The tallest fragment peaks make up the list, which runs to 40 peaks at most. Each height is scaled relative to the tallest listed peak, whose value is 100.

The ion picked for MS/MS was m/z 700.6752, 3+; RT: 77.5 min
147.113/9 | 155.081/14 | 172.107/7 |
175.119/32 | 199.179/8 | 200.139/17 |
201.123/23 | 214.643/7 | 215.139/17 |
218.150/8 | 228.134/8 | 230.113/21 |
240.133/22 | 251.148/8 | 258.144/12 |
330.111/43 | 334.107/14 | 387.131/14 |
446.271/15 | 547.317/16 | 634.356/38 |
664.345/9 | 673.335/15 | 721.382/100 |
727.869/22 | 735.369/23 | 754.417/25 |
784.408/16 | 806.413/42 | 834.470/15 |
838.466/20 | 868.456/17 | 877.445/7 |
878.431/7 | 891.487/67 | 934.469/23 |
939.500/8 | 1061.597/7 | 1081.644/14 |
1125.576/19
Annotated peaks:
147.11  y1 +K
218.15  y2 +A
754.42  y6
1125.58  y9 +SFH
727.87  y12^2+ +SEL
784.41  y13^2+ +L
877.45  y15^2+ +GE
200.14  y2-H2O
201.12  y2-NH3
330.11  b3-NH3
387.13  b4-NH3
172.11  a2
334.11  internal-M[+15.9949]GE
Call: QAM[+15.9949]GELSELSFHYLIM[+15.9949]AK [fairly confident]
Calculated mass: 2099.0067 Da; Error: -1.4 ppm; Backbone bonds with an ion: 7 of 17; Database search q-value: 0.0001; From protein: Pregnancy zone protein (PZP, P20742); Protein positions: 481-498; Protein's organism: Homo sapiens; Precursor neutral mass: 2099.004 Da

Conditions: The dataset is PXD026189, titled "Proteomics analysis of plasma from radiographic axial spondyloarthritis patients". Biological source: Homo sapiens. Experimental condition: material: depleted plasma; time: baseline; treatment: none (pre-treatment); clinical group: axial spondyloarthritis, responder. Protease used: trypsin. The experiment used Q Exactive HF as its mass spectrometer.